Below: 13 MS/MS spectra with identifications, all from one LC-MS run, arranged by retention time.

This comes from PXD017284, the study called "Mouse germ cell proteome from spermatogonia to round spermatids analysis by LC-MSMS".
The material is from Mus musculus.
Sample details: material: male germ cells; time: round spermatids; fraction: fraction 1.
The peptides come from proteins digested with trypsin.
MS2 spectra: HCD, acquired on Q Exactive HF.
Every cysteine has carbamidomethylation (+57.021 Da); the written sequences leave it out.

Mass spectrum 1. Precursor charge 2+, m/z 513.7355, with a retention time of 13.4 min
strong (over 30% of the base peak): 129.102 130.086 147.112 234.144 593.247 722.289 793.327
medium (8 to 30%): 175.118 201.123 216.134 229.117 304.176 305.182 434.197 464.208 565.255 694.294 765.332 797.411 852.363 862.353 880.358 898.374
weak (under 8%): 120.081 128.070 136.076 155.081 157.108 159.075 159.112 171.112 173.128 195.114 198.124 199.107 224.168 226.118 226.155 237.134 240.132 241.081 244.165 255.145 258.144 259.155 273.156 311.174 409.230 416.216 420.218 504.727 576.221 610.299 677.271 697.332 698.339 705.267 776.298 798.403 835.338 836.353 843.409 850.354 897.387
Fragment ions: y1 +K at 147.11; y2 +S at 234.14; y3 +A at 305.18; b2 +RF at 304.18; b3 +C at 464.21; b4 +E at 593.25; b5 +E at 722.29; b6 +A at 793.33; b7 +S at 880.36; y1-18 at 129.10; y1-17 at 130.09; y2-18 at 216.13; y4-18 at 416.22; b4-17 at 576.22; b5-17 at 705.27; b6-17 at 776.30; b7-18 at 862.35; a4 at 565.26; a5 at 694.29; a6 at 765.33; a7 at 852.36; precursor-18^2 at 504.73; AS internal at 159.08; immonium F at 120.08
Hits:
  RFCEEASK, very strong, 99%
Chemical formula: C42H67N13O15S

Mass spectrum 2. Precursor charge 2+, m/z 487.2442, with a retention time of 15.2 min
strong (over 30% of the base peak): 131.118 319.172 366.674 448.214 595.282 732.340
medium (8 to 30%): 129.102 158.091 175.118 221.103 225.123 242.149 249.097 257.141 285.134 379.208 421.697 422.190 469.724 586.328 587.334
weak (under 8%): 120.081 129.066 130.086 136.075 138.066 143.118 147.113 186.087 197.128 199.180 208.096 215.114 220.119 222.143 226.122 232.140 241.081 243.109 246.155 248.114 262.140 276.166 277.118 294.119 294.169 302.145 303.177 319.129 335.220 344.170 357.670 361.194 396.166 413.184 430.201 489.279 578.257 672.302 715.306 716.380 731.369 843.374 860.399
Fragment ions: y1 +R at 175.12; y2 +G at 232.14; y3 +S at 319.17; y4 +E at 448.21; y5 +F at 595.28; y6 +H at 732.34; y6^2 at 366.67; y7 +Q at 860.40; b2 +LQ at 242.15; b3 +H at 379.21; y1-17 at 158.09; y2-17 at 215.11; y3-17 at 302.15; y4-18 at 430.20; y5-17 at 578.26; y6-18^2 at 357.67; y7-17 at 843.37; y7-18^2 at 421.70; y7-17^2 at 422.19; b2-17 at 225.12; b3-18 at 361.19; HF-28 internal at 257.14; FE internal at 277.12; HF internal at 285.13; immonium F at 120.08
Hits:
  LQHFESGR, very strong, 99%
Chemical formula: C42H64N14O13

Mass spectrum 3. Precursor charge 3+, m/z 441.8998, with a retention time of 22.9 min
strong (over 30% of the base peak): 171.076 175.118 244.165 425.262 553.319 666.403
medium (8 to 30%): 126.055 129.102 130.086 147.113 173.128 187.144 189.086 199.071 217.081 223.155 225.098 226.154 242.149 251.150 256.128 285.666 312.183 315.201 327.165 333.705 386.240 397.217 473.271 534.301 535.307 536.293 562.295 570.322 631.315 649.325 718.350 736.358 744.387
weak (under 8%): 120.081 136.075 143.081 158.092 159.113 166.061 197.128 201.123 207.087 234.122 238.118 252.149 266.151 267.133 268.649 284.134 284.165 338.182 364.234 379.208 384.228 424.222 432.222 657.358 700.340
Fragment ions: y1 +K at 147.11; y2 +P at 244.17; y3 +A at 315.20; y4 +A at 386.24; y5 +S at 473.27; y6 +P at 570.32; y6^2 at 285.67; y7 +S at 657.36; y8 +S at 744.39; b2 +ES at 217.08; y1-18 at 129.10; y1-17 at 130.09; y2-18 at 226.15; y9-18^2 at 432.22; b2-18 at 199.07; b5-18 at 562.30; b6-18 at 649.33; b7-18 at 736.36; a2 at 189.09; PSA-18 internal at 238.12; PSA internal at 256.13; PSAA internal at 327.17; LHS internal at 338.18; ILH internal at 364.23; PSAAP internal at 424.22
Hits:
  ESILHSSPSAAPK, very strong, 99%
Chemical formula: C57H94N16O20

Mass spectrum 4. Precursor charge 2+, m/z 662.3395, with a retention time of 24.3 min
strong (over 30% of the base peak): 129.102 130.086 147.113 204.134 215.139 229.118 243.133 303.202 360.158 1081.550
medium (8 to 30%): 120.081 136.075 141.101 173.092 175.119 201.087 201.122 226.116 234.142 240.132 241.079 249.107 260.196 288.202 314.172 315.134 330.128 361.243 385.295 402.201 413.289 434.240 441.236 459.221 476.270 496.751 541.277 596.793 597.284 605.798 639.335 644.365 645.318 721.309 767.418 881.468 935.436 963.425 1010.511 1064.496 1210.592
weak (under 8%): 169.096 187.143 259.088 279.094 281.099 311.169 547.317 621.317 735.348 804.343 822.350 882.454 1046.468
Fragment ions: y1 +K at 147.11; y2 +I at 260.20; y3 +T at 361.24; y4 +D at 476.27; y5 +Y at 639.34; y6 +K at 767.42; y7 +N at 881.47; y7^2 at 441.24; y8 +E at 1010.51; y9 +A at 1081.55; y9^2 at 541.28; y10 +E at 1210.59; y10^2 at 605.80; b2 +IE at 243.13; b3 +A at 314.17; b8 at 963.43; b9 +T at 1064.50; y1-18 at 129.10; y1-17 at 130.09; y5-18 at 621.32; y5-18^2 at 311.17; y8-18^2 at 496.75; y10-18^2 at 596.79; y10-17^2 at 597.28; b9-18 at 1046.47; a2 at 215.14; EA-28 internal at 173.09; EA internal at 201.09; YD internal at 279.09; EAE internal at 330.13; immonium Y at 136.08
Hits:
  IEAENKYDTIK, very strong, 99%
Chemical formula: C58H94N14O21

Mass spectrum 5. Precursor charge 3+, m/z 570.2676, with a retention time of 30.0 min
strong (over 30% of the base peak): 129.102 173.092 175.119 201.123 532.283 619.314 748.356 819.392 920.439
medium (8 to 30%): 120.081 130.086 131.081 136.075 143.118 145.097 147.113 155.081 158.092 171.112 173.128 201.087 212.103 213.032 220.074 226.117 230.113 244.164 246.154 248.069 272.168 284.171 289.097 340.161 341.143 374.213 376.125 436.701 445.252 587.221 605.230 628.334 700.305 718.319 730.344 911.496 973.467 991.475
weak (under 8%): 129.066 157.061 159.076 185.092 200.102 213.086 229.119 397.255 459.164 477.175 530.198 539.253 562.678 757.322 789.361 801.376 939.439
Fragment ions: y1 +R at 175.12; y2 +A at 246.15; y3 +Q at 374.21; y4 +A at 445.25; y5 +S at 532.28; y6 +S at 619.31; y7 +E at 748.36; y8 +A at 819.39; y9 +T at 920.44; y10 +A at 991.48; b2 +SC at 248.07; b3 +Q at 376.13; b4 +T at 477.18; b6 +AG at 605.23; b7 +I at 718.32; b8 +A at 789.36; y1-17 at 158.09; y7-18 at 730.34; y8-18 at 801.38; y10-18 at 973.47; b4-18 at 459.16; b5-18 at 530.20; b6-18 at 587.22; b7-18 at 700.31; a2 at 220.07; AG internal at 129.07; SA-28 internal at 131.08; GI-28 internal at 143.12; TA-28 internal at 145.10; TA-18 internal at 155.08; SA internal at 159.08; GI internal at 171.11; TA internal at 173.09; AQ internal at 200.10; AE internal at 201.09; QT-18 internal at 212.10; QT internal at 230.11; CQ internal at 289.10
Hits:
  SCQTAGIATAESSAQAR, very strong, 99%
Chemical formula: C66H113N23O28S

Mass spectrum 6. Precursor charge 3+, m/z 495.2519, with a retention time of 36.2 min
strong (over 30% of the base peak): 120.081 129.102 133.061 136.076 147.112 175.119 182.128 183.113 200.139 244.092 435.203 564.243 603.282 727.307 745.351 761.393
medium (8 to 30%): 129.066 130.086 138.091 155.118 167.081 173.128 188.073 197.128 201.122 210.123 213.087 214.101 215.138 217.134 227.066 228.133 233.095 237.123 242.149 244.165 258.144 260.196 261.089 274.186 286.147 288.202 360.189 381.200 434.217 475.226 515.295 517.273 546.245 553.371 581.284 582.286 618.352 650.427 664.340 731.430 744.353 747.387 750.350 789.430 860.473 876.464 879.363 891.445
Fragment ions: y1 +R at 175.12; y3 +ME at 435.20; y4 +E at 564.24; y5 +Y at 727.31; y2-18 at 286.15; b10-17^2 at 582.29; immonium Y at 136.08
Hits:
  IKEVVSTYEMER, strong, 90%
Chemical formula: C64H106N16O22S

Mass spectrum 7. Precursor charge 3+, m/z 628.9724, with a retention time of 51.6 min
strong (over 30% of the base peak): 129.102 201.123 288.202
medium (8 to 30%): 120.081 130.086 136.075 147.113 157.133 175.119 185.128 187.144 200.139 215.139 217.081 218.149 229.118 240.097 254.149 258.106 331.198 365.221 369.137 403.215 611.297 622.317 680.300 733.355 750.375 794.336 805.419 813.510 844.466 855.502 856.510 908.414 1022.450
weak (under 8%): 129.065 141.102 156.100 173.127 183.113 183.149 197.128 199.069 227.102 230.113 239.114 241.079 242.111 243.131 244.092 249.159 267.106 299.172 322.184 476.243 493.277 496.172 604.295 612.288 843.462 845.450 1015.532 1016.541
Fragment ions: y1 +K at 147.11; y2 +A at 218.15; y3 +F at 365.22; y3^2 at 183.11; y4 +Q at 493.28; y5 +E at 622.32; y6 +Q at 750.38; b2 +DI at 229.12; b8 at 908.41; b9 +N at 1022.45; y1-18 at 129.10; y1-17 at 130.09; y2-18 at 200.14; y4-17 at 476.24; y6-17 at 733.36; y7-18 at 845.45; a2 at 201.12; LAH internal at 322.18; immonium F at 120.08
Hits:
  DILAHENDNLQEQFAK, very strong, 99%
Chemical formula: C81H125N23O29

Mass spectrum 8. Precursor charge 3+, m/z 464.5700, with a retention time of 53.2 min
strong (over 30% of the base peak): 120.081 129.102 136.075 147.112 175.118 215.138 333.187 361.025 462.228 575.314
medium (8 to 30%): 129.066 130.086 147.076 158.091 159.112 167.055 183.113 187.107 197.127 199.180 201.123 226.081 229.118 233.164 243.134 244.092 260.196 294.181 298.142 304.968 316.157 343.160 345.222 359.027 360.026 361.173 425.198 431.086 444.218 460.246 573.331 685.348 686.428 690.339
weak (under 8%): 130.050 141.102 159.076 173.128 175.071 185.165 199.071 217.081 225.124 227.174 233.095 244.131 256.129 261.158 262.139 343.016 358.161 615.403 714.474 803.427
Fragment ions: y1 +R at 175.12; y3 +GT at 333.19; y4 +E at 462.23; y5 +L at 575.31; y6 +D at 690.34; y7 +L at 803.43; b2 +SS at 175.07; b4 +SV at 361.17; b5 +V at 460.25; y1-17 at 158.09; y3-17 at 316.16; y4-18 at 444.22; b3-18 at 244.09; b4-18 at 343.16; a2 at 147.08; ELD internal at 358.16
Hits:
  SSSVVELDLEGTR, very strong, 99%
Chemical formula: C57H98N16O24

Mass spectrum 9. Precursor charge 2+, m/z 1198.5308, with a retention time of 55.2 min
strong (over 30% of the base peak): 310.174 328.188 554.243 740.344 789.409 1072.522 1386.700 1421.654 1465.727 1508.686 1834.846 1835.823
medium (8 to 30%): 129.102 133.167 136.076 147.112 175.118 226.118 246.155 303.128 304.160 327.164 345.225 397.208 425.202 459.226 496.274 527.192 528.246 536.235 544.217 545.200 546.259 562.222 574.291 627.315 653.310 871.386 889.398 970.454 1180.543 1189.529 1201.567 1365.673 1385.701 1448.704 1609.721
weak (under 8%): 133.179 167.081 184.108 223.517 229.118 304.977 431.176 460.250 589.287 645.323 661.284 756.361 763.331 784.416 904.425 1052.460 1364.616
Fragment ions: y1 +R at 175.12; y2 +A at 246.16; y3 +V at 345.23; y4 +D at 460.25; y5 +E at 589.29; y7 +SL at 789.41; y8 +D at 904.43; y10 +PA at 1072.52; y11 +E at 1201.57; y12 +Y at 1364.62; y13 +G at 1421.65; y14 +S at 1508.69; y15 +T at 1609.72; y17 +PQ at 1834.85; b5 at 562.22; b5-18 at 544.22; b5-17 at 545.20; precursor-18^2 at 1189.53; TNS internal at 303.13; PQT internal at 327.16; immonium Y at 136.08
Hits:
  QMTNSPQTSGYEPADSLEDVAR, very strong, 99%
Chemical formula: C98H154N28O40S

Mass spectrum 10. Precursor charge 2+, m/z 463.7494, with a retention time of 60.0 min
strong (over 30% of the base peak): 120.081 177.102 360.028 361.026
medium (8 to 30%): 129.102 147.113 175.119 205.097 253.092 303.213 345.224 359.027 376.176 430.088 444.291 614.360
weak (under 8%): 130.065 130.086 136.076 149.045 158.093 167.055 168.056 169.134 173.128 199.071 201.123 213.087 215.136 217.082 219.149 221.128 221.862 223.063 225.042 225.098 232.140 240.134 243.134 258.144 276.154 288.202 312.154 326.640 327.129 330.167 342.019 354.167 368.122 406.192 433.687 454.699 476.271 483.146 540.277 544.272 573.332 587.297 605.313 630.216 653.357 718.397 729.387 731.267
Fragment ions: y1 +R at 175.12; y2 +G at 232.14; y3 +L at 345.22; y4 +V at 444.29; y5 +E at 573.33; b3 +(pyro)-QEL at 354.17; y1-17 at 158.09; a2 at 213.09
Hits:
  (pyro)-QELEVLGR, strong, 90%
Chemical formula: C40H67N11O14

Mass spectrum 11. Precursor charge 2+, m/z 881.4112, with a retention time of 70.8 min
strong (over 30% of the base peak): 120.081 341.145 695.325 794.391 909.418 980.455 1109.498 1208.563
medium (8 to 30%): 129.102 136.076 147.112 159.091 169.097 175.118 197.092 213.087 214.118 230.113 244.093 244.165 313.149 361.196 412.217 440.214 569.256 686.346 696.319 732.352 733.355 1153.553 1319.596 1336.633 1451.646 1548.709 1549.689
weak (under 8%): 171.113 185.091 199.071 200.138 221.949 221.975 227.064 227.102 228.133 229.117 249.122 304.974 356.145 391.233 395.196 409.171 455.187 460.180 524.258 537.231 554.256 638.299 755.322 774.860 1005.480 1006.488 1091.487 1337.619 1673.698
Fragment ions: y1 +R at 175.12; y2 +W at 361.20; y3 +Y at 524.26; y4 +N at 638.30; y5 +G at 695.33; y6 +V at 794.39; y7 +D at 909.42; y8 +A at 980.46; y9 +E at 1109.50; y10 +V at 1208.56; y11 +Q at 1336.63; y12 +D at 1451.65; y13 +P at 1548.71; y13^2 at 774.86; b2 +VN at 214.12; b5 +PDQ at 554.26; y9-18 at 1091.49; y11-17 at 1319.60; b2-17 at 197.09; b4-17 at 409.17; b5-17 at 537.23; PD-28 internal at 185.09; QV-28 internal at 200.14; PD internal at 213.09; QV internal at 228.13; VE internal at 229.12; DQ internal at 244.09; PDQ internal at 341.15; PDQV internal at 440.21; NPDQ internal at 455.19; PDQVE internal at 569.26; immonium Y at 136.08; immonium W at 159.09
Hits:
  VNPDQVEADVGNYWR, very strong, 99%
Chemical formula: C77H112N22O26

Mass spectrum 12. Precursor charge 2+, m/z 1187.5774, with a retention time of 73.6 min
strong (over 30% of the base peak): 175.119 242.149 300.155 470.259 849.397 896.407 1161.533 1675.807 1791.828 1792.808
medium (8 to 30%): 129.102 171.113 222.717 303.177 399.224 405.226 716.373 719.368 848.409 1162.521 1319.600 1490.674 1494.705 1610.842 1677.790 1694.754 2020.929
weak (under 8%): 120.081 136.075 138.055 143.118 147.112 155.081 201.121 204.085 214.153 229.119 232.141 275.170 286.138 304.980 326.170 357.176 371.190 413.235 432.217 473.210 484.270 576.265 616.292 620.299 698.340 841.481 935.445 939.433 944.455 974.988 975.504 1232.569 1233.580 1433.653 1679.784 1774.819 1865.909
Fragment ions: y1 +R at 175.12; y2 +G at 232.14; y3 +A at 303.18; y4 +E at 432.22; y6 +ST at 620.30; y7 +V at 719.37; y8 +E at 848.41; y11 +PSE at 1161.53; y12 +A at 1232.57; y13 +S at 1319.60; y14 +N at 1433.65; y15 +G at 1490.67; y17 +GF at 1694.75; y18 +P at 1791.83; y18^2 at 896.41; b2 +AV at 171.11; b3 +A at 242.15; b5 +ID at 470.26; a2 at 143.12; a3 at 214.15; PG internal at 155.08; ID-28 internal at 201.12; ID internal at 229.12; AID internal at 300.16; DLP internal at 326.17; VAID internal at 399.22; PGFGN internal at 473.21; immonium F at 120.08; y12+i at 1233.58
Hits:
  AVAIDLPGFGNSAPSEEVSTEAGR, very strong, 99%
Chemical formula: C101H160N28O38

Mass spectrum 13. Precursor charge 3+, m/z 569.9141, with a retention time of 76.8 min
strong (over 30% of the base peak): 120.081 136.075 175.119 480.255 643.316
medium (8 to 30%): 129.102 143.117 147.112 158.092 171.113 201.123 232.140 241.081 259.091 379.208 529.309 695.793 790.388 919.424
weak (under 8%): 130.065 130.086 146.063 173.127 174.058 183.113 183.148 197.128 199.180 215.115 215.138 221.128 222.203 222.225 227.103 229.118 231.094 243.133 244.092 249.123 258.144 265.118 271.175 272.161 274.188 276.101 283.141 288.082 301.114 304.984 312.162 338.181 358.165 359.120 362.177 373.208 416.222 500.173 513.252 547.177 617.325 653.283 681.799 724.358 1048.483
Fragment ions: y1 +R at 175.12; y2 +G at 232.14; y3 +F at 379.21; y4 +T at 480.26; y5 +Y at 643.32; y6 +F at 790.39; y7 +E at 919.42; y8 +E at 1048.48; b6 at 547.18; y1-17 at 158.09; y2-17 at 215.12; y3-17 at 362.18; GI-28 internal at 143.12; GI internal at 171.11; IE-28 internal at 215.14; TF-28 internal at 221.13; EE-28 internal at 231.09; EE-18 internal at 241.08; IE internal at 243.13; DGA internal at 244.09; TF internal at 249.12; EE internal at 259.09; YT internal at 265.12; DDG internal at 288.08; DGAG internal at 301.11; DDGA internal at 359.12; immonium F at 120.08; immonium Y at 136.08
Hits:
  MDDGAGIEEFYTFGR, very strong, 99%
Chemical formula: C75H106N18O26S